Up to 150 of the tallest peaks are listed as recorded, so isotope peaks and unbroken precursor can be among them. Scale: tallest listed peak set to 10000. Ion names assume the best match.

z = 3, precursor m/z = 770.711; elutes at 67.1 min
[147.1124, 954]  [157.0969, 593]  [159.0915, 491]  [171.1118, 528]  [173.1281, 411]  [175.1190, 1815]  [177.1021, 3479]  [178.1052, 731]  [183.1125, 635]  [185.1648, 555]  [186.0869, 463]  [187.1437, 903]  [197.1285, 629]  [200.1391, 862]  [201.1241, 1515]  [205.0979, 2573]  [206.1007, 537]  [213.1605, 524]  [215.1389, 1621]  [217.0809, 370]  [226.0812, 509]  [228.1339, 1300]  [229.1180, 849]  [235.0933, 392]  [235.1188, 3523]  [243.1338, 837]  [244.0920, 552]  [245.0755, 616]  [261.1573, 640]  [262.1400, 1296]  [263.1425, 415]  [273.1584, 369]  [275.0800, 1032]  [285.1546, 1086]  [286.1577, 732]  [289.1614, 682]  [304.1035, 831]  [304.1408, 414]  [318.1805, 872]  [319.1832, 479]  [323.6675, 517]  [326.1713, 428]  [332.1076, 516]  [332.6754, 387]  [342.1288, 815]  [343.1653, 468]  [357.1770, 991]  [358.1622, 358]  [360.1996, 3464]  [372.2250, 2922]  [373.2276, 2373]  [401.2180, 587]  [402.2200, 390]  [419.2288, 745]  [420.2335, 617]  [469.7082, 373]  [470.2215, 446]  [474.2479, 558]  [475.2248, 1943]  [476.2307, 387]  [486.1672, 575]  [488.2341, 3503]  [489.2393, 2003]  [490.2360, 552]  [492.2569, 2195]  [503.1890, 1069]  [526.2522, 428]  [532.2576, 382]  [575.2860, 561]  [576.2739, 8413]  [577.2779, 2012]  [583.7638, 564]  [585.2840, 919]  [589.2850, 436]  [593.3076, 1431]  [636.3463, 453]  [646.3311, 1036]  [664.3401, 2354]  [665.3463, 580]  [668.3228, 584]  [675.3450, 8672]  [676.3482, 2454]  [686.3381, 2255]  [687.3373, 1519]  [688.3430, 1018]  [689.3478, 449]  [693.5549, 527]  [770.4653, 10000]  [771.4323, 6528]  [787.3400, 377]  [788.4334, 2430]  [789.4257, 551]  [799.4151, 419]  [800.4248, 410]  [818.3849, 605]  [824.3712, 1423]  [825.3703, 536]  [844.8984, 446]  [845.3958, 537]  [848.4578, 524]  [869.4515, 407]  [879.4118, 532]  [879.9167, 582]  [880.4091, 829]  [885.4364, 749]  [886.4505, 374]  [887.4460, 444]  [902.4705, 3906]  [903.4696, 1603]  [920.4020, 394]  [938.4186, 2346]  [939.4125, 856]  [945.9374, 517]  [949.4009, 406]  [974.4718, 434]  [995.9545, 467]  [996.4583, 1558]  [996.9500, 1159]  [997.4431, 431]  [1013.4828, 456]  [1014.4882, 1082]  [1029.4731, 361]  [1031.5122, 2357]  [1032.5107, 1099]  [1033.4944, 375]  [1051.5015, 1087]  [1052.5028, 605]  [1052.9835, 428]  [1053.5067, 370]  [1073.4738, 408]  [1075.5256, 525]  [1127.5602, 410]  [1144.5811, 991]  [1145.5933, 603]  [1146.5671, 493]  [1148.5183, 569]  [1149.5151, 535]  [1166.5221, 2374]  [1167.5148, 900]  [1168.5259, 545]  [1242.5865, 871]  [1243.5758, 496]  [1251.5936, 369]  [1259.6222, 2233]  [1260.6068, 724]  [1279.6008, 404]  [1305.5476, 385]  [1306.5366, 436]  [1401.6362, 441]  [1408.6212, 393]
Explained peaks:
| m/z | ion |
|---|---|
| 171.1118 | internal-AV |
| 173.1281 | internal-VT-CO |
| 175.1190 | y1 |
| 183.1125 | internal-VT-H2O |
| 185.1648 | internal-LV-CO |
| 186.0869 | internal-AN |
| 200.1391 | internal-NL-CO |
| 201.1241 | internal-VT |
| 213.1605 | internal-LV |
| 215.1389 | internal-LE-CO |
| 217.0809 | internal-TD |
| 226.0812 | internal-EN-H2O |
| 228.1339 | internal-NL |
| 229.1180 | internal-LD |
| 235.1188 | b2 |
| 243.1338 | internal-LE |
| 244.0920 | internal-EN |
| 275.0800 | internal-C(+57.02)N |
| 289.1614 | y2 |
| 304.1408 | b3-H2O |
| 323.6675 | b7-H2O++ |
| 332.6754 | b7++ |
| 357.1770 | internal-LEN |
| 358.1622 | internal-DLE |
| 360.1996 | y3 |
| 469.7082 | b9++ |
| 474.2479 | b5-H2O |
| 475.2248 | y4 |
| 476.2307 | y4 iso1 |
| 492.2569 | b5 |
| 503.1890 | internal-C(+57.02)NLD |
| 526.2522 | b10++ |
| 576.2739 | y5 |
| 577.2779 | y5 iso1 |
| 583.7638 | b11++ |
| 593.3076 | b6 |
| 636.3463 | a7 |
| 646.3311 | b7-H2O |
| 664.3401 | b7 |
| 665.3463 | b7 iso1 |
| 675.3450 | y6 |
| 676.3482 | y6 iso1 |
| 788.4334 | y7 |
| 818.3849 | b15++ |
| 824.3712 | b8 |
| 825.3703 | b8 iso1 |
| 885.4364 | y8-NH3 |
| 902.4705 | y8 |
| 903.4696 | y8 iso1 |
| 920.4020 | b9-H2O |
| 938.4186 | b9 |
| 1014.4882 | y9-NH3 |
| 1031.5122 | y9 |
| 1032.5107 | y9 iso1 |
| 1033.4944 | b10-H2O |
| 1051.5015 | b10 |
| 1052.5028 | b10 iso1 |
| 1053.5067 | b10 iso2 |
| 1127.5602 | y10-NH3 |
| 1148.5183 | b11-H2O |
| 1149.5151 | b11-H2O iso1 |
| 1166.5221 | b11 |
| 1242.5865 | y11-NH3 |
| 1259.6222 | y11 |
| 1279.6008 | b12 |
Match: HPSAVTAC(+57.02)NLDLENLVTDANR (99%)
Modified residues: carbamidomethylation on C8
Chemical formula: C95H156N30O35S
Calculated monoisotopic mass: 2309.1070 Da
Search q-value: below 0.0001
Measured neutral mass: 2309.111 Da
Order not fixed by the main ion series: H1-P2, S3-V5

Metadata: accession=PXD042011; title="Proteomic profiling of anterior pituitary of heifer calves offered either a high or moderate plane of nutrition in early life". The sample derives from Bos taurus. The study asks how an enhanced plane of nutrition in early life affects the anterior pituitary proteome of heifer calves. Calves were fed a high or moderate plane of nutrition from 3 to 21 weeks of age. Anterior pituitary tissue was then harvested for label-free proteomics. Sample conditions: material: anterior pituitary; time: 21 weeks of age. For digestion, trypsin was used. Instrument: Q Exactive HF (fragmentation by HCD).